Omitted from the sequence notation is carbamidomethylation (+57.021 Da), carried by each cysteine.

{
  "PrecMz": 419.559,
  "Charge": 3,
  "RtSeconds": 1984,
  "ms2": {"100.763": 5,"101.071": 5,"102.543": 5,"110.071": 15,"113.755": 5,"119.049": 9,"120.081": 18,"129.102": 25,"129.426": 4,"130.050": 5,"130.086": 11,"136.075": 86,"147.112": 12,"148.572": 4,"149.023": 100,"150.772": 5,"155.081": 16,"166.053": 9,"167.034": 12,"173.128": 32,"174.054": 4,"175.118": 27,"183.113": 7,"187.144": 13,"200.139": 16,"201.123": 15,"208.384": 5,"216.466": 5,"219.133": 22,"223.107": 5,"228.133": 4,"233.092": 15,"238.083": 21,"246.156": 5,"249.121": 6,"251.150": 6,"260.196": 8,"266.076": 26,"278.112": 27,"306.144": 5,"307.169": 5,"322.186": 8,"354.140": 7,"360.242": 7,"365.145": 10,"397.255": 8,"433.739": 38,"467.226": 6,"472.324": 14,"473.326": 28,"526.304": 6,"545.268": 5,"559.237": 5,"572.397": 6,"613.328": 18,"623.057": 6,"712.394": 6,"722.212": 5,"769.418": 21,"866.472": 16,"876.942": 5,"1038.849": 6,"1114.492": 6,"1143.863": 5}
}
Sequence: YNLPGVSEHLK, probability 99%
Calculated mass: 1255.6561 Da
Cleavages seen: 9 of 10
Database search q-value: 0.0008
Protein match: Phosphate-binding protein PstS 1 (pstS1, P9WGU1)
Residues: 134-144
Organism: Mycobacterium tuberculosis
Termini: one end was not made by the enzyme
Marked peaks:
136.075  imm Y
433.739  y8++
278.112  b2
129.102  y1-H2O
769.418  y7
613.328  y5
866.472  y8
110.071  imm H
147.112  y1
130.086  y1-NH3
397.255  y3
260.196  y2
354.140  internal-SEH
712.394  y6
526.304  y4
467.226  internal-SEHL
545.268  b5
307.169  y5++

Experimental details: Species in the dataset: Homo sapiens and Mycobacterium tuberculosis H37Rv. The sample: material: exhaled breath condensate; extract: total protein, trypsin digest. Proteins were cut into peptides with trypsin. Data acquired on Q Exactive HF-X.